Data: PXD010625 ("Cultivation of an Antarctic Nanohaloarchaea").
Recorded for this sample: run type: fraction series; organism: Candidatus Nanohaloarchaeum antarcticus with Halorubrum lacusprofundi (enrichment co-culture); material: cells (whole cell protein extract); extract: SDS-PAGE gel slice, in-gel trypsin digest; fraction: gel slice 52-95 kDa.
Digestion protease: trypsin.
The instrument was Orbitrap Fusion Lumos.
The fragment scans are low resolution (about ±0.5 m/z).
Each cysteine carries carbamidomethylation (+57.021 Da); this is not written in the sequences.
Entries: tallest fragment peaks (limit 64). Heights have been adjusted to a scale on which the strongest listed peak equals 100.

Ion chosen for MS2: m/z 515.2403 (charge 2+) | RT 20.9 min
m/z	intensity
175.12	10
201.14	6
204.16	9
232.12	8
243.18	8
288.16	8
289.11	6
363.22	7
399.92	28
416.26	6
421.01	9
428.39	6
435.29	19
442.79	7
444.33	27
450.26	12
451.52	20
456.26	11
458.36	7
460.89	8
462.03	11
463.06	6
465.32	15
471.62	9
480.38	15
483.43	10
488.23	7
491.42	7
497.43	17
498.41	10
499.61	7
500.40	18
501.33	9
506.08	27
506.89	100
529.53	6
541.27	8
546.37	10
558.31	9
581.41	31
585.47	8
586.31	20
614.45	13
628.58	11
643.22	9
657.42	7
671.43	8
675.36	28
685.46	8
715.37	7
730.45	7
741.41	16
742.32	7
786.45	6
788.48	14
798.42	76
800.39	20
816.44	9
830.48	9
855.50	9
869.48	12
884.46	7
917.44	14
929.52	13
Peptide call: CAGCHGVLR
Match confidence: confident
Alternative assignments: none close
Modifications: only the fixed ones
Precursor error: +1.6 ppm
Share of listed intensity explained: 33%
Cleavages seen: 8 of 8
Order not fixed by the main ion series: none
Marked peaks: y1 (175.12), a2 (204.16), b2 (232.12), y2 (288.16), b3 (289.11), y7++ (399.92), y8++ (435.29), y4 (444.33), y5 (581.41), b5 (586.31), b6 (643.22), y6 (741.41), b7 (742.32), y7 (798.42), b8 (855.50), y8 (869.48)